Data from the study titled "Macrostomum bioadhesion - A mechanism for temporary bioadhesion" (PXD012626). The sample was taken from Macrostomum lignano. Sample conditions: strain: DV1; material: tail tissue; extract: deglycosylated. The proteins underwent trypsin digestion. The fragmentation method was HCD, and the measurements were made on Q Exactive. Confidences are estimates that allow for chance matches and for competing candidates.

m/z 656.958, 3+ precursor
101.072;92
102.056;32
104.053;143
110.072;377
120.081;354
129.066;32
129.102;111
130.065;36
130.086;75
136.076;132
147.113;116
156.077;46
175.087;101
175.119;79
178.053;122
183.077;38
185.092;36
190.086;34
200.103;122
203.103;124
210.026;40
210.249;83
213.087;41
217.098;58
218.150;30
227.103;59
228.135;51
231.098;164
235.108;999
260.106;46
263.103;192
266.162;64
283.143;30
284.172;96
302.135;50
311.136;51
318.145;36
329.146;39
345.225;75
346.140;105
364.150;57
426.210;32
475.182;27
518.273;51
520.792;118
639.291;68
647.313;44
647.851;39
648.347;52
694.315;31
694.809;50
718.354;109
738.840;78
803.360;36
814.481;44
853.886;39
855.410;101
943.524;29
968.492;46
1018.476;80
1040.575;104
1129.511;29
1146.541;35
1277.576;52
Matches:
#1 DFTEAQMQYHAESFHK (confident, 99%)
Mods: none; Elemental formula: C87H121N23O28S; Theoretical neutral mass: 1967.8472 Da; Explained intensity: 75%; Bonds covered: 12 of 15; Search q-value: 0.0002; Precursor neutral mass: 1967.852 Da
Peak identities: 101.072 (Imm-Q), 102.056 (Imm-E), 104.053 (Imm-M), 110.072 (Imm-H), 120.081 (Imm-F), 129.102 (y(1)-H2O), 130.086 (y(1)-NH3), 136.076 (Imm-Y), 147.113 (y(1)), 200.103 (int(AQ)), 203.103 (int(TE-CO)), 213.087 (int(TE-H2O)), 231.098 (int(TE)), 235.108 (a(2)), 260.106 (int(QM)), 263.103 (b(2)), 266.162 (y(2)-H2O), 284.172 (y(2)), 302.135 (int(TEA)), 311.136 (int(EAQ-H2O)), 329.146 (int(EAQ)), 346.140 (b(3)-H2O), 364.150 (b(3)), 475.182 (b(4)-H2O), 518.273 (y(4)), 639.291 (y(10)^2), 647.313 (y(5)), 694.315 (y(11)-H2O^2), 694.809 (y(11)-NH3^2), 718.354 (y(6)), 738.840 (y(12)^2), 803.360 (y(13)^2), 853.886 (y(14)^2), 855.410 (y(7)), 1018.476 (y(8)), 1129.511 (y(9)-NH3), 1146.541 (y(9)), 1277.576 (y(10))